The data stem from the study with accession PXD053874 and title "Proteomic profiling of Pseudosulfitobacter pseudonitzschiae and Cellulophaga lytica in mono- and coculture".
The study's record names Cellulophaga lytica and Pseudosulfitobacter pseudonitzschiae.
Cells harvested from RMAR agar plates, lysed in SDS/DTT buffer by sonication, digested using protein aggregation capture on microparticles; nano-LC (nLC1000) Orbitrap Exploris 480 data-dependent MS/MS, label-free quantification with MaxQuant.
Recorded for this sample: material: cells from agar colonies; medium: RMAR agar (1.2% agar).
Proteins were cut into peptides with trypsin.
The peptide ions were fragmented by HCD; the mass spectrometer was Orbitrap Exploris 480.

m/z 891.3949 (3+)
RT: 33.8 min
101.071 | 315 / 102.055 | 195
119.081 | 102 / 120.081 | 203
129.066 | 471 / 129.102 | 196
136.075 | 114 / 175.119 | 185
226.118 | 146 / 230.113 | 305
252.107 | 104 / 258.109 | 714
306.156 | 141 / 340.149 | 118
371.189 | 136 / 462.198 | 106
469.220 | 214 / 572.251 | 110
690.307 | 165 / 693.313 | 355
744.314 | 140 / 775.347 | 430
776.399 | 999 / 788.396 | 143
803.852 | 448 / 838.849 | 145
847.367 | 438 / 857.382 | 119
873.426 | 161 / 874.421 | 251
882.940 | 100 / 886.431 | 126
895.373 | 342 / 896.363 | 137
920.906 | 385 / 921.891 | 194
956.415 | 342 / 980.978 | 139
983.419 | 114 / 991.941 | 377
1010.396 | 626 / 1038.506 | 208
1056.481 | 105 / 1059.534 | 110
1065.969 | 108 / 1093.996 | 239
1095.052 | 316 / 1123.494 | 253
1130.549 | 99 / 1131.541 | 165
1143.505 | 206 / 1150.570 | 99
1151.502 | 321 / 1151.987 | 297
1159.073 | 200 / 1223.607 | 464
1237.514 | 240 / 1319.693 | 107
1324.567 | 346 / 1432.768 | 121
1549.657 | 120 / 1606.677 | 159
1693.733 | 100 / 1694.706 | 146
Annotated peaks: 175.12 (y1), 306.16 (y2), 469.22 (y3), 693.31 (y5), 895.37 (y7), 1010.40 (y8), 1237.51 (y10), 1324.57 (y11), 1549.66 (y13), 775.35 (y13^2), 1606.68 (y14), 803.85 (y14^2), 1693.73 (y15), 847.37 (y15^2), 920.91 (y16^2), 956.42 (y17^2), 991.94 (y18^2), 1094.00 (y20^2), 1151.50 (y21^2), 129.07 (b2), 258.11 (b3), 371.19 (b4), 690.31 (b7), 1123.49 (b12), 838.85 (y15-NH3^2), 983.42 (y18-NH3^2), 1056.48 (y19-H2O^2), 744.31 (b8-NH3), 101.07 (a2), 230.11 (a3), 226.12 (int PQ), 102.06 (Imm-E), 120.08 (Imm-F), 136.08 (Imm-Y)
Sequence: GAELN[+0.9840]GFAAFSGPQSNIDSDSHYMR
Est. probability: 95%
Modified residues: deamidation on N5 | Elemental formula: C114H166N32O41S | Intensity explained: 62% | Bond coverage: 18 of 24 | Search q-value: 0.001 | Residues the ladder does not order: G1-A2, G6-F7, P13-Q14, N16-I17, S19-D20, S21-H22